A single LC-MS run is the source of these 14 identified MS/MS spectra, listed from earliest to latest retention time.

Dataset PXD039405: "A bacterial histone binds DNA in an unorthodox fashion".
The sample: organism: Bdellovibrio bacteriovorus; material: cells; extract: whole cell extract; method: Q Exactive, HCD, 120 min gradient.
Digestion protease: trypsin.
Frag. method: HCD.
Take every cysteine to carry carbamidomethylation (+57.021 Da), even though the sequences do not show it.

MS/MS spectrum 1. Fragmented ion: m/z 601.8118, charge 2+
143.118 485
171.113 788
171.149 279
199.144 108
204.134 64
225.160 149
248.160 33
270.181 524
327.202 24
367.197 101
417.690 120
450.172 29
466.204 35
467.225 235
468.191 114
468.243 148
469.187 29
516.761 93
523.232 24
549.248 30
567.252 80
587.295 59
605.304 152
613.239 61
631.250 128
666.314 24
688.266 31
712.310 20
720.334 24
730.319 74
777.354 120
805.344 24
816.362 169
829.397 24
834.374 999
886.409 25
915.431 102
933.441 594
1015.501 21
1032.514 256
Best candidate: AVVVGGDHTYGK
Assignment confidence: 99%
Formula: C53H83N15O17
Backbone bonds with an ion: 9 of 11
Protein match: Tail-specific protease (B9G79_13740, A0A1Z3NAS6)
Identified fragments:
834.374 → y8
171.113 → b2
933.441 → y9
270.181 → b3
143.118 → a2
171.149 → int. VV-CO
1032.514 → y10
467.225 → y9²⁺
816.362 → y8-H2O
605.304 → y5
468.243 → y4
777.354 → y7
417.690 → y8²⁺
199.144 → int. VV
915.431 → y9-H2O
367.197 → y3
516.761 → y10²⁺
204.134 → y2
587.295 → y5-H2O
720.334 → y6

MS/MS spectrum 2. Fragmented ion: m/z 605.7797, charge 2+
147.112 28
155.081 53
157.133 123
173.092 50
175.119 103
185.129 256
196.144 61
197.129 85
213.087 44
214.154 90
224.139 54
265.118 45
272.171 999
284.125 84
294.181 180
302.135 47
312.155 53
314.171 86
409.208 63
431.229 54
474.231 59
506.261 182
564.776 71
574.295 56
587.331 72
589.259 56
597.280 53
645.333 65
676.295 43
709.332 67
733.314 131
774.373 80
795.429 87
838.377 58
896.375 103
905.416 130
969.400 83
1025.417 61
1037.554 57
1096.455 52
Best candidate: IAEYGSDSDPR as its M+1 isotope
Assignment confidence: 90%
Formula: C50H76N14O21
Backbone bonds with an ion: 9 of 10
Identified fragments:
272.171 → y2
185.129 → b2
733.314 → y7
157.133 → a2
175.119 → y1
896.375 → y8
314.171 → b3
1025.417 → y9
474.231 → y4
589.259 → y5
1096.455 → y10
213.087 → int. DP
676.295 → y6

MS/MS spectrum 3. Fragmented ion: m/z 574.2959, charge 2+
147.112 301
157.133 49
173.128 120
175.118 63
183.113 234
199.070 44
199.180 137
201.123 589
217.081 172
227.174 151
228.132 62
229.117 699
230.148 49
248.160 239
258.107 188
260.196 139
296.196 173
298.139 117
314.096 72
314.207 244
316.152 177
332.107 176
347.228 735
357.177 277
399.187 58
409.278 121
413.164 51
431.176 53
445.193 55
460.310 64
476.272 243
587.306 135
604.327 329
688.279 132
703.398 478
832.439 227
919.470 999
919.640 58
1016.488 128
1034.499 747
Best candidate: IDSEVQEVTK
Assignment confidence: 99%
Formula: C48H82N12O20
Backbone bonds with an ion: 9 of 9
Protein match: Outer membrane protein assembly factor BamA (B9G79_11370, A0A1Z3N9I4)
Identified fragments:
919.470 → y8
1034.499 → y9
347.228 → y3
229.117 → b2
201.123 → a2
703.398 → y6
604.327 → y5
147.112 → y1
357.177 → int. EVQ
476.272 → y4
248.160 → y2
832.439 → y7
258.107 → int. QE
316.152 → b3
332.107 → int. DSE
217.081 → int. SE
587.306 → y5-NH3
1016.488 → y9-H2O
298.139 → b3-H2O
314.096 → int. DSE-H2O
228.132 → int. VQ
445.193 → b4
431.176 → int. DSEV
230.148 → y2-H2O
199.070 → int. SE-H2O

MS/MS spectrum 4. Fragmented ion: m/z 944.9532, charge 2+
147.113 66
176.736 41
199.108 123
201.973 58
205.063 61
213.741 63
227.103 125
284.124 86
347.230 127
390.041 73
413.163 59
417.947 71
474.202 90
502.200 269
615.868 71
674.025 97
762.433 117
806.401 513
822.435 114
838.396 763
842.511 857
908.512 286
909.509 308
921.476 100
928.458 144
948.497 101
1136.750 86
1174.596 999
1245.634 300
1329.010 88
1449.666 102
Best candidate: GGVPEGM[Oxidation]APEGESTQVTVK
Assignment confidence: 90%
Formula: C78H129N21O31S
Backbone bonds with an ion: 7 of 18
Protein match: Guanosine monophosphate reductase (B9G79_10140, A0A1Z3N8V4)
Identified fragments:
1174.596 → y11
838.396 → y16²⁺
806.401 → y16-CH4SO²⁺
1245.634 → y12
502.200 → int. PEGM[Oxidation]A
347.230 → y3
227.103 → int. PE
199.108 → int. PE-CO
762.433 → y7
948.497 → y9
284.124 → int. PEG
147.113 → y1
205.063 → int. GM[Oxidation]

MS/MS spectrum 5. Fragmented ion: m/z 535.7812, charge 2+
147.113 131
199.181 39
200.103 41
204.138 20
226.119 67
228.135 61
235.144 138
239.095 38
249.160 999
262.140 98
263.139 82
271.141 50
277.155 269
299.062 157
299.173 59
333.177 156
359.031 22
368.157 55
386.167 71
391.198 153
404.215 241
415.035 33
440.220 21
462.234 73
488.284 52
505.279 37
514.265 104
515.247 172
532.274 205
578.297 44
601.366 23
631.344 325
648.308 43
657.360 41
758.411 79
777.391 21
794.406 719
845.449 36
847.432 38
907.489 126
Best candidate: YLYVQAADK
Assignment confidence: 99%
Formula: C50H75N11O15
Backbone bonds with an ion: 8 of 8
Protein match: CUB domain-containing protein (Bd1137, Q6MNU6)
Identified fragments:
249.160 → a2
794.406 → y7
631.344 → y6
277.155 → b2
404.215 → y4
532.274 → y5
515.247 → y5-NH3
333.177 → y3
391.198 → int. YVQ
235.144 → int. YV-CO
147.113 → y1
907.489 → y8
514.265 → y5-H2O
262.140 → y2
263.139 → int. YV
462.234 → int. YVQA
386.167 → int. QAAD
228.135 → int. VQ
299.173 → int. VQA
271.141 → int. QAA
200.103 → int. QA
440.220 → b3

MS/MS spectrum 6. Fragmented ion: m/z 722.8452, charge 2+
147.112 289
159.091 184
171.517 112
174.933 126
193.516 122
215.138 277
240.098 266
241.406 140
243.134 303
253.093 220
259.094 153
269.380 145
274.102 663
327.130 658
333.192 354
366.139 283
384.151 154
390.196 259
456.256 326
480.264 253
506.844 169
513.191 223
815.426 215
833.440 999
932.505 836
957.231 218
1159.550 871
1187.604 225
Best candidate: [Gln->pyro-Glu]-QQSGEVDSNLASVK
Assignment confidence: 90%
Formula: C59H97N17O25
Backbone bonds with an ion: 6 of 13
Protein match: Outer membrane protein beta-barrel domain-containing protein (B9G79_16855, A0A1Z3NCF5)
Identified fragments:
833.440 → y8
932.505 → y9
274.102 → int. SGE
327.130 → b3
147.112 → y1
366.139 → b4-H2O
240.098 → b2
513.191 → b5
815.426 → y8-H2O
384.151 → b4

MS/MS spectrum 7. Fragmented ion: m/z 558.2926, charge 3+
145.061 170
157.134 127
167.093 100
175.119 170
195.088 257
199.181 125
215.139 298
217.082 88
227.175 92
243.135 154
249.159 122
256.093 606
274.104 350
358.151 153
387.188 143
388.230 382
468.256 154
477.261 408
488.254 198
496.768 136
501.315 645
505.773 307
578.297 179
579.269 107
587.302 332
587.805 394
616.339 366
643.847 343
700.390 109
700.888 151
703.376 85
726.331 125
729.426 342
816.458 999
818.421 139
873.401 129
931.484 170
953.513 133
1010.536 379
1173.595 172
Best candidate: GSEILYGHSLDIGGVR
Assignment confidence: 99%
Formula: C73H117N21O24
Backbone bonds with an ion: 12 of 15
Protein match: Ppx/GppA phosphatase N-terminal domain-containing protein (Bd0061, Q6MRL6)
Identified fragments:
816.458 → y8
501.315 → y5
256.093 → b3-H2O
477.261 → y9²⁺
587.805 → y11²⁺+i
388.230 → y4
1010.536 → y10
616.339 → y6
274.104 → b3
643.847 → y12²⁺
729.426 → y7
587.302 → y11²⁺
505.773 → y10²⁺
215.139 → int. EI-CO
195.088 → int. GH
578.297 → y11-H2O²⁺
1173.595 → y11
145.061 → b2
175.119 → y1
468.256 → y9-H2O²⁺
243.135 → int. EI
358.151 → int. YGH
700.888 → y13²⁺+i
387.188 → b4
496.768 → y10-H2O²⁺
953.513 → y9
199.181 → int. IL-CO
700.390 → y13²⁺
167.093 → int. GH-CO
227.175 → int. IL
217.082 → int. SE

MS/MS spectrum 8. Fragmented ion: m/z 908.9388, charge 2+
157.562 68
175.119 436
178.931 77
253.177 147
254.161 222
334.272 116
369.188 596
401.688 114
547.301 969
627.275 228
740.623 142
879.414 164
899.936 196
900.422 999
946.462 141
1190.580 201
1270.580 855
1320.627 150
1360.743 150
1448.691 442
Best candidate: RPDEEVQVAMDAAVMR
Assignment confidence: 90%
Formula: C74H125N23O26S2
Backbone bonds with an ion: 5 of 15
Identified fragments:
900.422 → precursor-NH3²⁺
547.301 → y5
1270.580 → b11
369.188 → b3
1448.691 → y13
175.119 → y1
627.275 → b5
254.161 → b2
899.936 → precursor-H2O²⁺
946.462 → y9-NH3

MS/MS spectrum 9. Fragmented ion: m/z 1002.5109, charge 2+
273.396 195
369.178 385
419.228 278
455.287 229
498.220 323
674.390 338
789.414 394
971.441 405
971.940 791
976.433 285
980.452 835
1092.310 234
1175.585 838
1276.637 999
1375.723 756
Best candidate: IEDGTIVTSDIADAAINSAK
Assignment confidence: 90%
Formula: C84H142N22O34
Backbone bonds with an ion: 6 of 19
Protein match: Cell wall surface anchor family protein (Bd2872, Q6MJA9)
Identified fragments:
1276.637 → y13
1175.585 → y12
1375.723 → y14
789.414 → y8
674.390 → y7
498.220 → b5-H2O
419.228 → y4

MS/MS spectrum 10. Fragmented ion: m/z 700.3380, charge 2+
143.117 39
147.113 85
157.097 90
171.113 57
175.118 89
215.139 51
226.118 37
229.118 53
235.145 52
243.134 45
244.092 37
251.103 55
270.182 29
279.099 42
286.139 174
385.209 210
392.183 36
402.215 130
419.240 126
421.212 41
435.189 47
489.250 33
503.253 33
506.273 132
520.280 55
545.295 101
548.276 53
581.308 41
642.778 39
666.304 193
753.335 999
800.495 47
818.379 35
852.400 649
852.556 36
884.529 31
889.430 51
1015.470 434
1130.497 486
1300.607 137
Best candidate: VGLDYVSCSPFR
Assignment confidence: 99%
Formula: C62H94N16O19S
Backbone bonds with an ion: 10 of 11
Identified fragments:
753.335 → y6
852.400 → y7
1130.497 → y9
1015.470 → y8
385.209 → b4
666.304 → y5
286.139 → int. GLD
1300.607 → y11
506.273 → y4
402.215 → y3-NH3
419.240 → y3
157.097 → b2
175.118 → y1
171.113 → int. GL
251.103 → int. DY-CO
520.280 → a5
548.276 → b5
229.118 → int. LD
279.099 → int. DY
143.117 → int. GL-CO
392.183 → int. LDY
489.250 → y4-NH3
270.182 → b3

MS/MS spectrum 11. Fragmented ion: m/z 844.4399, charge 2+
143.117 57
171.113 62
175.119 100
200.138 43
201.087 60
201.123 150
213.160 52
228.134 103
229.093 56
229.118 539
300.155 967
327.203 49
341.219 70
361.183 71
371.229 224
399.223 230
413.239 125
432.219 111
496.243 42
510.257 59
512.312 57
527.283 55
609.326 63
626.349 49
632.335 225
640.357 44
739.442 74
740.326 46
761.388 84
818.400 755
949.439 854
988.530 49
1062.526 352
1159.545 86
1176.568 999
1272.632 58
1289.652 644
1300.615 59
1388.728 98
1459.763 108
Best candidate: VEAVINLMGESIAGER
Assignment confidence: 99%
Formula: C71H122N20O25S
Backbone bonds with an ion: 11 of 15
Protein match: Cell division inhibitor SULA (sulA, Q6ML18)
Identified fragments:
1176.568 → y11
300.155 → b3
949.439 → y9
818.400 → y8
1289.652 → y12
229.118 → b2
1062.526 → y10
399.223 → b4
632.335 → y6
371.229 → a4
201.123 → a2
413.239 → int. EAVI
432.219 → y4
1459.763 → y14
228.134 → int. IN
175.119 → y1
1388.728 → y13
1159.545 → y11-NH3
739.442 → b7
361.183 → y3
341.219 → int. INL
609.326 → b6-NH3
171.113 → int. AV
201.087 → int. EA
1272.632 → y12-NH3
143.117 → int. AV-CO
512.312 → b5
213.160 → int. VI
626.349 → b6
327.203 → int. VIN
200.138 → int. IN-CO

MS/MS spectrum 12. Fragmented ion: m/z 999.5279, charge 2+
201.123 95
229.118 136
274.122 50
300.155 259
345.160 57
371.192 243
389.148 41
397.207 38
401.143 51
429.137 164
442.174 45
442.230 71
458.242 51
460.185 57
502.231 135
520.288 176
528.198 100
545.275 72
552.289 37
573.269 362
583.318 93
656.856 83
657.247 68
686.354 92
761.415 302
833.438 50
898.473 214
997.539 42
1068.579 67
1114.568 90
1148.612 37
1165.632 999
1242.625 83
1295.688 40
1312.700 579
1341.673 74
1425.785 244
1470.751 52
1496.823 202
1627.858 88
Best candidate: DIAAMAIFPAVHPLTSTSR
Assignment confidence: 99%
Formula: C89H144N24O26S
Backbone bonds with an ion: 11 of 18
Protein match: ATP synthase subunit beta (atpD, Q6MGM7)
Identified fragments:
1165.632 → y11
1312.700 → y12
573.269 → b6
761.415 → y7
300.155 → b3
1425.785 → y13
371.192 → b4
898.473 → y8
1496.823 → y14
229.118 → b2
502.231 → b5
201.123 → a2
583.318 → y11²⁺
686.354 → b7
1627.858 → y15
656.856 → y12²⁺
545.275 → a6
1068.579 → y10
345.160 → int. AAMA
274.122 → int. AAM
997.539 → y9
1148.612 → y11-NH3

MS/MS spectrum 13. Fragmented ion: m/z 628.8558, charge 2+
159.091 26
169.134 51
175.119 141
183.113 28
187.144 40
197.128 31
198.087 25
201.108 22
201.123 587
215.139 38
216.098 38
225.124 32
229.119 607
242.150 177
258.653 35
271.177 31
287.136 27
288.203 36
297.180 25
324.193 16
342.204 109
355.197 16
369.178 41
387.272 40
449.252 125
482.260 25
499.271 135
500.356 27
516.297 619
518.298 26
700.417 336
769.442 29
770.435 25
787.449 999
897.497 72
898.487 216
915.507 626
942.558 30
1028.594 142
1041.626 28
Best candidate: DLLQSALPMLR
Assignment confidence: 99%
Formula: C55H97N15O16S
Backbone bonds with an ion: 7 of 10
Protein match: thymidine phosphorylase (B9G79_00445, A0A1Z3N3V4)
Identified fragments:
787.449 → y7
915.507 → y8
516.297 → y4
229.119 → b2
201.123 → a2
700.417 → y6
898.487 → y8-NH3
242.150 → int. LQ
1028.594 → y9
175.119 → y1
499.271 → y4-NH3
449.252 → y8-H2O²⁺
342.204 → b3
897.497 → y8-H2O
216.098 → int. QS
288.203 → y2
271.177 → y2-NH3
769.442 → y7-H2O
287.136 → int. QSA
198.087 → int. QS-H2O
324.193 → b3-H2O

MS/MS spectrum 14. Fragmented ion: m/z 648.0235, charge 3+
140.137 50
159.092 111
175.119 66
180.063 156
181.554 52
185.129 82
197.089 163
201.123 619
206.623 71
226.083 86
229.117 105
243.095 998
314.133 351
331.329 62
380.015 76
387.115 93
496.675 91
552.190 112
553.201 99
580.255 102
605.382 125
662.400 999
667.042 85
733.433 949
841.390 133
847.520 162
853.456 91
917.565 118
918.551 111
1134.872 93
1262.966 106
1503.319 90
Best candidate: ENPWASVGIAALAGFVIAR
Assignment confidence: 90%
Formula: C90H140N24O24
Backbone bonds with an ion: 6 of 18
Protein match: DUF883 domain-containing protein (B9G79_13670, A0A1Z3NAP8)
Identified fragments:
662.400 → y6
733.433 → y7
841.390 → b8
605.382 → y5
917.565 → y9
159.092 → Imm-W
580.255 → b5-H2O
226.083 → b2-H2O
185.129 → int. IA
175.119 → y1